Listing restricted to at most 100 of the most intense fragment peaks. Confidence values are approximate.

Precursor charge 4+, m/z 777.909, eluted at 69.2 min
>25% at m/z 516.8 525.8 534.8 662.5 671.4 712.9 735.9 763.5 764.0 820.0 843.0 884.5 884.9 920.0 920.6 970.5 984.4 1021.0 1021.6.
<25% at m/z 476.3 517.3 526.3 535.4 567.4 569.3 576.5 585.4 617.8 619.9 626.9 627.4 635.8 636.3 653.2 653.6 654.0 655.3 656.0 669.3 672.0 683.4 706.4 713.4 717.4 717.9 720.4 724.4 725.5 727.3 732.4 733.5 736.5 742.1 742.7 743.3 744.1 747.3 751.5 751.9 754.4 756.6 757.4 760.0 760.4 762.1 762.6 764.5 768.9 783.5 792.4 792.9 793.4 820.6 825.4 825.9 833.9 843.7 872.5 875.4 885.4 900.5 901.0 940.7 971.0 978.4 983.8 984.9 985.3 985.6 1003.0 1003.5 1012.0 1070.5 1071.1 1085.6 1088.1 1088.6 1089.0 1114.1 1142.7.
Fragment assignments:
mz,ion
712.9,y14++
763.5,y15++ +T
820.0,y16++ +L
884.5,y17++ +E
920.0,y18++ +A
970.5,y19++ +T
1021.0,y20++ +T
1114.1,y22++ +SV
1142.7,y23++ +G
653.2,b3 +K[+304.2071]GY
724.4,b4 +A
825.4,b5 +T
534.8,b8++ +GSV
585.4,b9++ +T
671.4,b11++ +TA
735.9,b12++ +E
843.0,b14++ +LT
900.5,b15++ +D
706.4,b4-H2O
1070.5,y21++ or b19++
Peptide: K[+304.2071]GYATGSVTTAELTDATPAVLASHATDR
ID confidence: 99%
Mods: a TMTpro tag on K1
Molecular formula: C127[13C]7H219N35[15N]2O47
Neutral mass: 3107.607 Da
Order taken from the database: K1-Y3, S7-V8, A16-R28

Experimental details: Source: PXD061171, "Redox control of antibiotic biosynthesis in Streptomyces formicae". The sample originates from Streptomyces formicae. The digest was prepared with trypsin. Instrument used: Orbitrap Eclipse. Fragmentation used: CID. Fragment tolerance: 0.5 m/z.